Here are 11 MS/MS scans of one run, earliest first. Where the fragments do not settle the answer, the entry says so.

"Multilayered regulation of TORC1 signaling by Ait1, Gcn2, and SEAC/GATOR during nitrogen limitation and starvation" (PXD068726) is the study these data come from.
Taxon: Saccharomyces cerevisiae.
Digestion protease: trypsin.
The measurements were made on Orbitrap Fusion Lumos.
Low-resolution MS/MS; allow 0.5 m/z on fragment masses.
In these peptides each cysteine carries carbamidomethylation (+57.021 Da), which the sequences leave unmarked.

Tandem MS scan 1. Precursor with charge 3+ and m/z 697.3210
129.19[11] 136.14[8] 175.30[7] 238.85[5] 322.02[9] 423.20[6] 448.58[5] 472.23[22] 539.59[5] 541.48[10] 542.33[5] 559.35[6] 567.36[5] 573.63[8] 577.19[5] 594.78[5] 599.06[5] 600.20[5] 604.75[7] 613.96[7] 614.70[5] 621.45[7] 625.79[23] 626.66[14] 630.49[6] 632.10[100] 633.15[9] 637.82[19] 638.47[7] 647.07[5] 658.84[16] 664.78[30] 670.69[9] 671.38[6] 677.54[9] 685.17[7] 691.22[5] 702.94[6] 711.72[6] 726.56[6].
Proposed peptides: unknown

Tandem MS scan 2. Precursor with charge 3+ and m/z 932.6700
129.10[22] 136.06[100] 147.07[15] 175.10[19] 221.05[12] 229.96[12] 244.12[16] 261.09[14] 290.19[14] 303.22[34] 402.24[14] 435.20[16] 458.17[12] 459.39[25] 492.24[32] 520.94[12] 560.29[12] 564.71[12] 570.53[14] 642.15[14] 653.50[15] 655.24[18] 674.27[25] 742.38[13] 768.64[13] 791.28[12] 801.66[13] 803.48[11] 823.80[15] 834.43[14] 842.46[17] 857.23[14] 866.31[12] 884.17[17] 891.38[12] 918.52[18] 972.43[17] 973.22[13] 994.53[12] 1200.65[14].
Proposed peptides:
* MSACNSNENNENDDS[+79.9663]DDENTGVQR at M+1 - speculative
* MSACN[+0.9840]S[+79.9663]NENNENDDSDDENTGVQR - speculative
* MSACNS[+79.9663]NENNEN[+0.9840]DDSDDENTGVQR - speculative
* MSACNS[+79.9663]NENN[+0.9840]ENDDSDDENTGVQR - speculative
Marked peaks for the leading candidate:
m/z 303.22: y2
m/z 674.27: y6 or b12-H2O²⁺
m/z 459.39: y4
m/z 175.10: y1
m/z 918.52: y8
m/z 402.24: y3
m/z 1200.65: y10
m/z 290.19: b3
m/z 866.31: a8
m/z 560.29: y5
m/z 803.48: y7

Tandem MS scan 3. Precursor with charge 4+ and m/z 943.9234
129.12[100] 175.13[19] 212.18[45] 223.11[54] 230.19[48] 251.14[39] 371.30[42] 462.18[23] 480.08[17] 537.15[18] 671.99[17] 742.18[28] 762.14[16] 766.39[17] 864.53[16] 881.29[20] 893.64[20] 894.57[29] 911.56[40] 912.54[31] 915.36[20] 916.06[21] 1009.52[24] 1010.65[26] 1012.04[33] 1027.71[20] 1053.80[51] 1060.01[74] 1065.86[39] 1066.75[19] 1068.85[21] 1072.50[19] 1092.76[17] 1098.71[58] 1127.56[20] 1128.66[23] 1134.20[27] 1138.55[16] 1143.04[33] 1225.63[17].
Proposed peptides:
* SYTKPTSTENRNGDENQLDGDSHSEPSLSSS[+79.9663]PVR at M+1 - tentative
* SYTKPTSTENRNGDENQLDGDSHSEPSLSS[+79.9663]SPVR at M+1 - speculative
* SYTKPTSTENRNGDENQLDGDSHSEPSLS[+79.9663]SSPVR at M+1 - speculative
* SYTKPTSTENRNGDENQLDGDSHSEPS[+79.9663]LSSSPVR at M+1 - speculative
The fragments leave the site open.
Marked peaks for the leading candidate:
m/z 223.11: a2
m/z 371.30: y3
m/z 911.56: y9-H3PO4
m/z 251.14: b2
m/z 1065.86: y29³⁺ or y30-H3PO4³⁺
m/z 894.57: y8-H2O
m/z 1009.52: y9
m/z 462.18: b4-H2O
m/z 1127.56: y11-H3PO4
m/z 175.13: y1
m/z 1225.63: y11
m/z 480.08: b4
m/z 1138.55: y10

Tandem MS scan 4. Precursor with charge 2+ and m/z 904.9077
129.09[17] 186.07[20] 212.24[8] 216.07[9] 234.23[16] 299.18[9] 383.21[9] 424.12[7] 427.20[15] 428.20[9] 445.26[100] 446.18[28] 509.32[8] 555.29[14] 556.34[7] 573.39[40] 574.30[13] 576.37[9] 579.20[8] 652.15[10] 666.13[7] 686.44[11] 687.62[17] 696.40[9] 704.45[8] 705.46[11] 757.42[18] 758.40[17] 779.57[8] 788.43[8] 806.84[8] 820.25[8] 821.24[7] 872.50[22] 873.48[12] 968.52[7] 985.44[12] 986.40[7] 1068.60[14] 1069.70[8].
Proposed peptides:
* ANS[+79.9663]S[+79.9663]TTTLDAIKPNSK at M+1 - speculative
* ANS[+79.9663]STTT[+79.9663]LDAIKPNSK at M+1 - speculative
* ANSS[+79.9663]TTT[+79.9663]LDAIKPNSK at M+1 - speculative
* ANSS[+79.9663]T[+79.9663]TTLDAIKPNSK at M+1 - speculative
The fragments leave the site open.
Marked peaks for the leading candidate:
m/z 445.26: y4
m/z 573.39: y5
m/z 446.18: y4 iso1
m/z 872.50: y8
m/z 186.07: b2
m/z 757.42: y7
m/z 129.09: y1-H2O
m/z 234.23: y2
m/z 427.20: y4-H2O
m/z 1068.60: y10-H2O
m/z 555.29: y5-H2O
m/z 574.30: y5 iso1
m/z 873.48: y8 iso1
m/z 985.44: y9
m/z 686.44: y6
m/z 216.07: y2-H2O
m/z 968.52: y9-NH3
m/z 986.40: y9 iso1

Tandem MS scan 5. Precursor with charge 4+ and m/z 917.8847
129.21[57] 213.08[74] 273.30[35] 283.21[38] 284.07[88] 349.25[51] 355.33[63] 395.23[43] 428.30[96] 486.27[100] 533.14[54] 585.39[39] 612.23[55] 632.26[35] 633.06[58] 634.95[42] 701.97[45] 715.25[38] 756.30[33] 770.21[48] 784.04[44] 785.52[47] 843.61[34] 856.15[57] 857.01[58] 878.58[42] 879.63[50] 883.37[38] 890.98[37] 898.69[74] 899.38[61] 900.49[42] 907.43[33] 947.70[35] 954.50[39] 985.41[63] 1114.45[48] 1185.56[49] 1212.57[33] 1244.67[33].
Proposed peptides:
* QGNNEETDKETGVIEEPDAVNDAEEADS[+79.9663]DHSSR at M+1 - good
Matched intensity: 28%
Marked peaks:
m/z 486.27: y4
m/z 985.41: y9-H3PO4
m/z 899.38: y16²⁺
m/z 349.25: y3
m/z 1185.56: y11-H3PO4
m/z 1114.45: y10-H3PO4
m/z 701.97: b13²⁺
m/z 954.50: y8
m/z 883.37: y7
m/z 947.70: y17²⁺
m/z 1212.57: y10

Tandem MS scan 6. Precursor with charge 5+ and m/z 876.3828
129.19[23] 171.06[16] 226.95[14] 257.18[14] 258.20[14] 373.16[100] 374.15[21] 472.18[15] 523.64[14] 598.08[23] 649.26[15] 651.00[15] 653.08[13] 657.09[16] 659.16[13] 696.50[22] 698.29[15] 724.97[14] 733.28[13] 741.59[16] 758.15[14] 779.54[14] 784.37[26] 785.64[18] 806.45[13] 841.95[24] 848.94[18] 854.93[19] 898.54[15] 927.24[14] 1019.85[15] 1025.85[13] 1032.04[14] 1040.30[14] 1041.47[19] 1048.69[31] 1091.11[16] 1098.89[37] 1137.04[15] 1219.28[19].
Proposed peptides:
* IGS[+79.9663]SADVIRADDDVSNNDEEVENGLDHGNSNDRNNADPEK at M+1 - tentative
* IGSS[+79.9663]ADVIRADDDVSNNDEEVENGLDHGNSNDRNNADPEK at M+1 - speculative
The fragments leave the site open.
Marked peaks for the leading candidate:
m/z 373.16: y3
m/z 1048.69: y19²⁺
m/z 784.37: y14²⁺
m/z 841.95: y15²⁺
m/z 129.19: y1-H2O
m/z 374.15: y3 iso1
m/z 1041.47: y9-NH3
m/z 171.06: b2
m/z 698.29: b13²⁺
m/z 472.18: y8²⁺
m/z 649.26: b13-H3PO4²⁺
m/z 898.54: y16²⁺
m/z 1040.30: b29³⁺ or y9-H2O
m/z 258.20: y2-H2O

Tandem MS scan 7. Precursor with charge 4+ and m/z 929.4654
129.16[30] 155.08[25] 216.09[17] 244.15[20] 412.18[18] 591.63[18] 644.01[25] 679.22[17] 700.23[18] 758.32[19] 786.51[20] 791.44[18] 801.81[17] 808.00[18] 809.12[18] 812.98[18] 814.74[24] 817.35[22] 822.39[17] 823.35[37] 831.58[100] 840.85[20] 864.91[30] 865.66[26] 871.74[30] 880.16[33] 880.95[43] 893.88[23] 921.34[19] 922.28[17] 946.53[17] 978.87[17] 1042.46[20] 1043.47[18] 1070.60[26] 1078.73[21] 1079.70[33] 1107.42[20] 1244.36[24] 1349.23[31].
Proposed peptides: unidentified

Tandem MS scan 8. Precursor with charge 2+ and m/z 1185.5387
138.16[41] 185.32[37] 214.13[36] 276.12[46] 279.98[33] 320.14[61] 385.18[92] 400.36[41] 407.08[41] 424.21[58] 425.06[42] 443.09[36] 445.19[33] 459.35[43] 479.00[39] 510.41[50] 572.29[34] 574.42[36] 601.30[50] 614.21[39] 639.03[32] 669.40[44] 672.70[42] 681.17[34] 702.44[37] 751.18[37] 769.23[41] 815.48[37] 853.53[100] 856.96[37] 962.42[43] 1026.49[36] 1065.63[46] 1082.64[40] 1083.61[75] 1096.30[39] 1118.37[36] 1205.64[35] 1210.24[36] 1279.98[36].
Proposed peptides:
* SGVNTLDTSSS[+79.9663]SAPPSEASEPLR at M+1 - speculative
* SGVNTLDTSSSS[+79.9663]APPSEASEPLR at M+1 - speculative
* SGVNTLDTSS[+79.9663]SSAPPSEASEPLR at M+1 - speculative
* SGVNTLDTS[+79.9663]SSSAPPSEASEPLR at M+1 - speculative
The fragments leave the site open.
Marked peaks for the leading candidate:
m/z 385.18: y3
m/z 601.30: y5
m/z 669.40: b7-H2O
m/z 459.35: b5
m/z 962.42: b10
m/z 1082.64: y10
m/z 572.29: b6

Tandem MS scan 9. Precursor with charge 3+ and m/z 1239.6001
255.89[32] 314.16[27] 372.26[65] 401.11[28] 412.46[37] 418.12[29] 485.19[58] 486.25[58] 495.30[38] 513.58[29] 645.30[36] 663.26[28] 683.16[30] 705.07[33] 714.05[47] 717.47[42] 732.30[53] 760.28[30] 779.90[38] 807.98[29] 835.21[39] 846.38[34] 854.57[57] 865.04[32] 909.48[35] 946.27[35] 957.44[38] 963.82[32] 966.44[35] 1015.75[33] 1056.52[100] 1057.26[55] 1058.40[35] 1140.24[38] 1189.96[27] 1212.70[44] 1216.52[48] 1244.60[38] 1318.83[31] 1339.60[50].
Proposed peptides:
* TNRIPSANYNISNQQSGFVNSISS[+79.9663]PNLSNLENR at M+1 - fair
* TNRIPSANYNISNQQSGFVNSIS[+79.9663]SPNLSNLENR at M+1 - speculative
The fragments leave the site open.
Marked peaks for the leading candidate:
m/z 1056.52: y9
m/z 372.26: b3
m/z 485.19: b4
m/z 732.30: y6
m/z 1244.60: b11
m/z 645.30: y5
m/z 418.12: y3
m/z 401.11: y3-NH3
m/z 663.26: y12-H3PO4²⁺
m/z 314.16: y5-H2O²⁺

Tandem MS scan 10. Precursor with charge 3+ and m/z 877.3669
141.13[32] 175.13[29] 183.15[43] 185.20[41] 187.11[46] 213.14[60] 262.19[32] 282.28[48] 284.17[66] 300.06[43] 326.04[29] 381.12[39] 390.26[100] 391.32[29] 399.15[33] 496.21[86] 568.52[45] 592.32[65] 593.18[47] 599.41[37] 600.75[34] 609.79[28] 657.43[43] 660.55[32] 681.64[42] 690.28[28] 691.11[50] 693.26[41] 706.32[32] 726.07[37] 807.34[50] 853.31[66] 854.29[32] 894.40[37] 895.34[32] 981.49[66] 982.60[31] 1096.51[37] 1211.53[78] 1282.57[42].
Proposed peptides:
* DVS[+79.9663]PDPIFSPDPADDSSNTSDAGSR at M+1 - fair
* DVSPDPIFS[+79.9663]PDPADDSSNTSDAGSR at M+1 - speculative
The fragments leave the site open.
Marked peaks for the leading candidate:
m/z 390.26: y4
m/z 496.21: b5-H3PO4
m/z 1211.53: y12
m/z 284.17: b3-H3PO4
m/z 981.49: y10
m/z 592.32: y6
m/z 807.34: y8
m/z 187.11: a2
m/z 1282.57: y13
m/z 693.26: y7
m/z 894.40: y9
m/z 1096.51: y11
m/z 706.32: b7-H3PO4
m/z 262.19: y2
m/z 982.60: y10 iso1
m/z 175.13: y1
m/z 391.32: y4 iso1
m/z 690.28: y14²⁺

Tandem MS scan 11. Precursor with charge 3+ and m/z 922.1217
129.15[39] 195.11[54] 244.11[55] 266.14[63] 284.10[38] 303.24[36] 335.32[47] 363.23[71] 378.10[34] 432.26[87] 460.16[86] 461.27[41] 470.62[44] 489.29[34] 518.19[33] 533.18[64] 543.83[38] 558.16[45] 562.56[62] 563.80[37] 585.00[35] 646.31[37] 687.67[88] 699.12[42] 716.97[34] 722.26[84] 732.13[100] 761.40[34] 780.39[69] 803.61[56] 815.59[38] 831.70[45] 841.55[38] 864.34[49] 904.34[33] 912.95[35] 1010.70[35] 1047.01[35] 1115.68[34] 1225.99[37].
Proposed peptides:
* STINESLPPPPAPPTFFS[+79.9663]PTSSGNIK at M+1 - fair
Marked peaks:
m/z 732.13: y13²⁺
m/z 780.39: y14²⁺
m/z 803.61: y8
m/z 864.34: y16²⁺
m/z 129.15: y1-H2O
m/z 912.95: y17²⁺
m/z 518.19: y5